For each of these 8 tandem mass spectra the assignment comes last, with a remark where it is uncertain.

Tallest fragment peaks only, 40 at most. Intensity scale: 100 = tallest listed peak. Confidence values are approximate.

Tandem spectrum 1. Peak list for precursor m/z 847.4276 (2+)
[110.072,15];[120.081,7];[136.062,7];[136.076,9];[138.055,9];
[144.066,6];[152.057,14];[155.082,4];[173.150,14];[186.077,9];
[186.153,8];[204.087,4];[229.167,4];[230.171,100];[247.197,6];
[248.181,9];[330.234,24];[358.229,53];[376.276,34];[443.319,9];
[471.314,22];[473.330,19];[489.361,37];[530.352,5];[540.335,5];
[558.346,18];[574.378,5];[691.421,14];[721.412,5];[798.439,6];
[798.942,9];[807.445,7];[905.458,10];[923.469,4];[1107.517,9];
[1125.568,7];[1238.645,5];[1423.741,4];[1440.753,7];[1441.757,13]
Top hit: (tmt)-QLSYS(ph)DSDLK(tmt) [good, 90%] or (tmt)-QLSYSDS(ph)DLK(tmt) [speculative, 5%]
The site of the modification is ambiguous.
Peak labels, assuming the first:
[110.072,15] ?;[120.081,7] ?;[136.062,7] ?;[136.076,9] Y immonium;[138.055,9] ?;
[144.066,6] ?;[152.057,14] ?;[155.082,4] ?;[173.150,14] ?;[186.077,9] ?;
[186.153,8] ?;[204.087,4] ?;[229.167,4] ?;[230.171,100] cleaved tag;[247.197,6] ?;
[248.181,9] ?;[330.234,24] a1;[358.229,53] b1;[376.276,34] y1;[443.319,9] a2;
[471.314,22] b2;[473.330,19] ?;[489.361,37] y2;[530.352,5] a3;[540.335,5] b3-18;
[558.346,18] b3;[574.378,5] ?;[691.421,14] y4;[721.412,5] b4;[798.439,6] precursor-98^2+;
[798.942,9] precursor-98^2+ iso1;[807.445,7] ?;[905.458,10] b6-98;[923.469,4] ?;[1107.517,9] b8-98;
[1125.568,7] y8-98;[1238.645,5] y9-98;[1423.741,4] ?;[1440.753,7] ?;[1441.757,13] ?

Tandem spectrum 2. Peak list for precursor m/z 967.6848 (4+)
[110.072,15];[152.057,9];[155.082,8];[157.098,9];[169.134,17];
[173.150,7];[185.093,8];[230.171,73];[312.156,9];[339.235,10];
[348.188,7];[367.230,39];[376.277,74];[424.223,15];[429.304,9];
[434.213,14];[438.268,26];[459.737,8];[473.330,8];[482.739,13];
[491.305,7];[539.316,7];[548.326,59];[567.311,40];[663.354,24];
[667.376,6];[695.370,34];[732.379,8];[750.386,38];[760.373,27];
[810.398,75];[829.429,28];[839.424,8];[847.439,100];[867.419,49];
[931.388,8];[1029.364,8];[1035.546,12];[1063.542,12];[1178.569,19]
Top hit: not identified

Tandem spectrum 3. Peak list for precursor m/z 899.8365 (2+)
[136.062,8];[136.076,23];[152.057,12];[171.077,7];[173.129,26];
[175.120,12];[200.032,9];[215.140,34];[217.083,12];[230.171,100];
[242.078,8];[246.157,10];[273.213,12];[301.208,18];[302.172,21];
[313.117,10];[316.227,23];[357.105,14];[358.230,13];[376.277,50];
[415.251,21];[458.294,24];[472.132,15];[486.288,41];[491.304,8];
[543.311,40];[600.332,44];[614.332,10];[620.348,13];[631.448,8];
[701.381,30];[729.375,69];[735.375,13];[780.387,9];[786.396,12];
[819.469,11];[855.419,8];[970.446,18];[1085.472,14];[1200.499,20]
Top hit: (tmt)-AGGAGGEGS(ph)DDDTS(ph)LT [tentative, 50%] or (tmt)-AGGAGGEGS(ph)DDDTSLT(ph) [speculative, 35%] or (tmt)-AGGAGGEGS(ph)DDDT(ph)SLT [speculative, 10%]
The site of the modification is ambiguous.
Peak labels, assuming the first:
[136.062,8] ?;[136.076,23] ?;[152.057,12] ?;[171.077,7] ?;[173.129,26] ?;
[175.120,12] ?;[200.032,9] ?;[215.140,34] y2-18;[217.083,12] internal-DT;[230.171,100] cleaved tag;
[242.078,8] ?;[246.157,10] ?;[273.213,12] a1;[301.208,18] b1;[302.172,21] y3-98;
[313.117,10] ?;[316.227,23] ?;[357.105,14] ?;[358.230,13] b2;[376.277,50] ?;
[415.251,21] b3;[458.294,24] a4;[472.132,15] ?;[486.288,41] b4;[491.304,8] ?;
[543.311,40] b5;[600.332,44] b6;[614.332,10] ?;[620.348,13] ?;[631.448,8] ?;
[701.381,30] a7;[729.375,69] b7;[735.375,13] ?;[780.387,9] ?;[786.396,12] b8;
[819.469,11] ?;[855.419,8] b9-98;[970.446,18] b10-98;[1085.472,14] b11-98;[1200.499,20] b12-98

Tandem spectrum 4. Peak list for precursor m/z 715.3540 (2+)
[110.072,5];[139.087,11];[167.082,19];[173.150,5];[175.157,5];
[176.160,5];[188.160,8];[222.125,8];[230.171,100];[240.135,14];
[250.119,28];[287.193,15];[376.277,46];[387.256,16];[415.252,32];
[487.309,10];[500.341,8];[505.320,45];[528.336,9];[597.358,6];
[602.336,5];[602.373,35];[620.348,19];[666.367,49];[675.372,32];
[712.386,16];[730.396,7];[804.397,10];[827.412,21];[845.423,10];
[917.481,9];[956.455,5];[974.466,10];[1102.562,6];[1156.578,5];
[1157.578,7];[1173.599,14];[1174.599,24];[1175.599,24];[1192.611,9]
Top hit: (tmt)-GQLS(ph)DDEK(tmt) [firm, 99%]
Peak labels:
[110.072,5] ?;[139.087,11] ?;[167.082,19] ?;[173.150,5] ?;[175.157,5] ?;
[176.160,5] ?;[188.160,8] ?;[222.125,8] ?;[230.171,100] cleaved tag;[240.135,14] ?;
[250.119,28] ?;[287.193,15] b1;[376.277,46] y1;[387.256,16] a2;[415.252,32] b2;
[487.309,10] y2-18;[500.341,8] a3;[505.320,45] y2;[528.336,9] b3;[597.358,6] b4-98;
[602.336,5] y3-18;[602.373,35] ?;[620.348,19] y3;[666.367,49] precursor-98^2+;[675.372,32] ?;
[712.386,16] b5-98;[730.396,7] ?;[804.397,10] y5-98;[827.412,21] b6-98;[845.423,10] ?;
[917.481,9] y6-98;[956.455,5] b7-98;[974.466,10] ?;[1102.562,6] ?;[1156.578,5] ?;
[1157.578,7] ?;[1173.599,14] ?;[1174.599,24] ?;[1175.599,24] ?;[1192.611,9] ?

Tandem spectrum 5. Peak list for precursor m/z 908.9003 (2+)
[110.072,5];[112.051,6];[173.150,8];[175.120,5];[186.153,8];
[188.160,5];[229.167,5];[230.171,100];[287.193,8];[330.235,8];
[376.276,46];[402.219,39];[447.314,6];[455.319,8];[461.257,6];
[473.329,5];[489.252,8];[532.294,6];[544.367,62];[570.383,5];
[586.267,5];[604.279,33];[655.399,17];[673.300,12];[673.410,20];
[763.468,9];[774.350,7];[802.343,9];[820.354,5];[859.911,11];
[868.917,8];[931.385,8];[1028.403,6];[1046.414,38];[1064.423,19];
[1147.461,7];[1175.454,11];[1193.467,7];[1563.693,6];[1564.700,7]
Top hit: (tmt)-GDSDS(ph)EEDEPAK(tmt) [firm, 99%]
Peak labels:
[110.072,5] ?;[112.051,6] ?;[173.150,8] ?;[175.120,5] ?;[186.153,8] ?;
[188.160,5] ?;[229.167,5] ?;[230.171,100] cleaved tag;[287.193,8] b1;[330.235,8] ?;
[376.276,46] y1;[402.219,39] b2;[447.314,6] y2;[455.319,8] ?;[461.257,6] a3;
[473.329,5] ?;[489.252,8] b3;[532.294,6] ?;[544.367,62] y3;[570.383,5] ?;
[586.267,5] b4-18;[604.279,33] b4;[655.399,17] y4-18;[673.300,12] b5-98;[673.410,20] y4;
[763.468,9] ?;[774.350,7] ?;[802.343,9] b6-98;[820.354,5] ?;[859.911,11] precursor-98^2+;
[868.917,8] ?;[931.385,8] b7-98;[1028.403,6] ?;[1046.414,38] b8-98;[1064.423,19] ?;
[1147.461,7] ?;[1175.454,11] b9-98;[1193.467,7] ?;[1563.693,6] ?;[1564.700,7] ?

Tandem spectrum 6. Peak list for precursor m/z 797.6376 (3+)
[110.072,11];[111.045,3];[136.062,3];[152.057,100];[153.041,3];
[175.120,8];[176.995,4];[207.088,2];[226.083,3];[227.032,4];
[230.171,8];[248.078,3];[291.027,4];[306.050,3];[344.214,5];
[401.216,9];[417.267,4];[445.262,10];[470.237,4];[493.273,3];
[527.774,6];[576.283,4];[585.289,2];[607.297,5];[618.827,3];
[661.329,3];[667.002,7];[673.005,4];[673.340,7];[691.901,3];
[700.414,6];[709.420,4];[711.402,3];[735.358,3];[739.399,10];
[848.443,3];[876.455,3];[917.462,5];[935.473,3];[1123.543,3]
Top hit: (tmt)-NTPS(ph)QHS(ph)HS(ph)IQHS(ph)PER [good, 85%] or (tmt)-NT(ph)PSQHS(ph)HS(ph)IQHS(ph)PER [speculative, 10%]
The site of the modification is ambiguous.
Peak labels, assuming the first:
[110.072,11] H immonium;[111.045,3] ?;[136.062,3] ?;[152.057,100] ?;[153.041,3] ?;
[175.120,8] y1;[176.995,4] ?;[207.088,2] ?;[226.083,3] ?;[227.032,4] ?;
[230.171,8] cleaved tag;[248.078,3] ?;[291.027,4] ?;[306.050,3] ?;[344.214,5] b1;
[401.216,9] y3;[417.267,4] a2;[445.262,10] b2;[470.237,4] y4-98;[493.273,3] ?;
[527.774,6] ?;[576.283,4] ?;[585.289,2] ?;[607.297,5] y5-98;[618.827,3] ?;
[661.329,3] ?;[667.002,7] ?;[673.005,4] ?;[673.340,7] ?;[691.901,3] ?;
[700.414,6] ?;[709.420,4] ?;[711.402,3] ?;[735.358,3] y6-98;[739.399,10] b5-98;
[848.443,3] y7-98;[876.455,3] b6-98;[917.462,5] ?;[935.473,3] ?;[1123.543,3] ?

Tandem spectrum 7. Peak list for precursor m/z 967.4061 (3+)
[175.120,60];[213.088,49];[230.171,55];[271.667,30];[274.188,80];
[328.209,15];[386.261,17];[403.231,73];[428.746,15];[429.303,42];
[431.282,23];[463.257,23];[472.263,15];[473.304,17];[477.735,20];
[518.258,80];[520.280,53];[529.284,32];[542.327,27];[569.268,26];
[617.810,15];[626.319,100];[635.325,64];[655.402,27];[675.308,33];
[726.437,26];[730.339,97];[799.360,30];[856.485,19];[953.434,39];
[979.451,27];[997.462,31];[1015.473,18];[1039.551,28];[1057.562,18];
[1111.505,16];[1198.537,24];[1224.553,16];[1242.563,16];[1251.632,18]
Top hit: (tmt)-SRS(ph)LSNSNPDISGT(ph)PTS(ph)PDDEVR [tentative, 40%] or (tmt)-SRS(ph)LSNSNPDIS(ph)GTPTS(ph)PDDEVR [speculative, 30%] or (tmt)-S(ph)RSLSNSNPDISGT(ph)PTS(ph)PDDEVR [speculative, 5%] or (tmt)-SRS(ph)LSNSNPDIS(ph)GT(ph)PTSPDDEVR [speculative, 5%]
The site of the modification is ambiguous.
Peak labels, assuming the first:
[175.120,60] y1;[213.088,49] internal-PD;[230.171,55] cleaved tag;[271.667,30] b3-98^2+;[274.188,80] y2;
[328.209,15] b4-98^2+;[386.261,17] ?;[403.231,73] y3;[428.746,15] b6-98^2+;[429.303,42] ?;
[431.282,23] ?;[463.257,23] ?;[472.263,15] b7-98^2+;[473.304,17] b2;[477.735,20] b6^2+;
[518.258,80] y4;[520.280,53] ?;[529.284,32] b8-98^2+;[542.327,27] b3-98;[569.268,26] b8-18^2+;
[617.810,15] ?;[626.319,100] ?;[635.325,64] b10-98^2+;[655.402,27] ?;[675.308,33] b10-18^2+;
[726.437,26] ?;[730.339,97] y6;[799.360,30] y7-98;[856.485,19] b6-98;[953.434,39] ?;
[979.451,27] ?;[997.462,31] y9-98;[1015.473,18] ?;[1039.551,28] ?;[1057.562,18] b8-98;
[1111.505,16] ?;[1198.537,24] ?;[1224.553,16] ?;[1242.563,16] ?;[1251.632,18] ?

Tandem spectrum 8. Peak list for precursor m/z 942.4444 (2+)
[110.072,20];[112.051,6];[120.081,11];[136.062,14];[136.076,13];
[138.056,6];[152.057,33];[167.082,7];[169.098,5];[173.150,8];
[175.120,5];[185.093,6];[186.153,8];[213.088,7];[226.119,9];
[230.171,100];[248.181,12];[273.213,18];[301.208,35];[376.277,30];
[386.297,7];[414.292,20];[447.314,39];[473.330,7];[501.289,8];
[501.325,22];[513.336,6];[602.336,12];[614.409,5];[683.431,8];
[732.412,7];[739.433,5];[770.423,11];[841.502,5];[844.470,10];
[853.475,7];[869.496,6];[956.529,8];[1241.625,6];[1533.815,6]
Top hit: (tmt)-ALSLS(ph)SADS(ph)TDAK(tmt) [tentative, 45%] or (tmt)-ALSLSS(ph)ADS(ph)TDAK(tmt) [speculative, 25%] or (tmt)-ALSLS(ph)SADST(ph)DAK(tmt) [speculative, 20%] or (tmt)-ALSLSS(ph)ADST(ph)DAK(tmt) [speculative, 10%]
The site of the modification is ambiguous.
Peak labels, assuming the first:
[110.072,20] ?;[112.051,6] ?;[120.081,11] ?;[136.062,14] ?;[136.076,13] ?;
[138.056,6] ?;[152.057,33] ?;[167.082,7] ?;[169.098,5] ?;[173.150,8] ?;
[175.120,5] ?;[185.093,6] ?;[186.153,8] ?;[213.088,7] ?;[226.119,9] ?;
[230.171,100] cleaved tag;[248.181,12] ?;[273.213,18] a1;[301.208,35] b1;[376.277,30] y1;
[386.297,7] a2;[414.292,20] b2;[447.314,39] y2;[473.330,7] a3;[501.289,8] ?;
[501.325,22] b3;[513.336,6] ?;[602.336,12] ?;[614.409,5] b4;[683.431,8] b5-98;
[732.412,7] y5-98;[739.433,5] ?;[770.423,11] ?;[841.502,5] b7-98;[844.470,10] ?;
[853.475,7] ?;[869.496,6] ?;[956.529,8] b8-98;[1241.625,6] ?;[1533.815,6] ?

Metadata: The analysed material came from Mus musculus. The study examines signaling changes underlying beta-cell dysfunction in obese diabetic db/db mice and their recovery toward a normal phenotype when moved from a hyperglycemic to a euglycemic environment. Pancreatic islets from db/db and wild-type mice were profiled by TMT-based quantitative phosphoproteomics and sialylated N-glycopeptide proteomics.